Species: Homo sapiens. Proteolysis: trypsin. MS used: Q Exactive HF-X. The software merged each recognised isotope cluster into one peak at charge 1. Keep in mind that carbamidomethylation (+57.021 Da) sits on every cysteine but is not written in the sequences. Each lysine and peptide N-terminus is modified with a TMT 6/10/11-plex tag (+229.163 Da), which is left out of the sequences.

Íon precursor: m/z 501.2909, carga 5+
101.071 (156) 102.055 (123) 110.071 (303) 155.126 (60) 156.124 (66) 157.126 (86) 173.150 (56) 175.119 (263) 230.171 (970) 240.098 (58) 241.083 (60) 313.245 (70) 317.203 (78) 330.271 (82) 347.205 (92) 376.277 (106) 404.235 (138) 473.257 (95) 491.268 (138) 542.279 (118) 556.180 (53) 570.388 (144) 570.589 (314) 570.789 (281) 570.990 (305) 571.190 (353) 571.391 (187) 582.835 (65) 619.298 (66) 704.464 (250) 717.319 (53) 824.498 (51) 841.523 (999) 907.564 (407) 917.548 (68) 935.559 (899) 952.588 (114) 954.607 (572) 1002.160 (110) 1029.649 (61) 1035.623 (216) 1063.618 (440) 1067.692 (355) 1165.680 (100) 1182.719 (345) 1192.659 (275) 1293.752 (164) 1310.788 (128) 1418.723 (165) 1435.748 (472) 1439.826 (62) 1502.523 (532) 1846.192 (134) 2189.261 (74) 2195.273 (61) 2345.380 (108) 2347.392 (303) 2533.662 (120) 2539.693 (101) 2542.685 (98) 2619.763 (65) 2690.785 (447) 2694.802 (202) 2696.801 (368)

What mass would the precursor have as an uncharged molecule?
Result 2501.418 Da; calc: (m/z − 1.00728) × 5.

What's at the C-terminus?
Arginine, i.e. R.

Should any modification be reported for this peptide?
No modification to report.

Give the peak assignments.
101.071 immonium Q; 102.055 immonium E; 110.071 immonium H; 175.119 y1; 230.171 whole tag; 317.203 b1; 347.205 y3; 404.235 b2; 473.257 b3-H2O; 491.268 b3; 704.464 y4; 824.498 y5-NH3; 841.523 y5; 907.564 a5; 917.548 b5-H2O; 935.559 b5; 954.607 y6; 1035.623 a6; 1063.618 b6; 1067.692 y7; 1182.719 y8; 1192.659 b7; 1293.752 y9-NH3; 1310.788 y9; 1418.723 b9-NH3; 1435.748 b9; 1439.826 y10

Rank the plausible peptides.
SSSSKQEQDLLHKTAR
Confidence: firm, 99%

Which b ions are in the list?
b1, b2, b3, b5, b6, b7 and b9.

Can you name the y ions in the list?
y1, y3, y4, y5, y6, y7, y8, y9 and y10.

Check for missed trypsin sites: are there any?
Uncut after K5 and K13; total 2.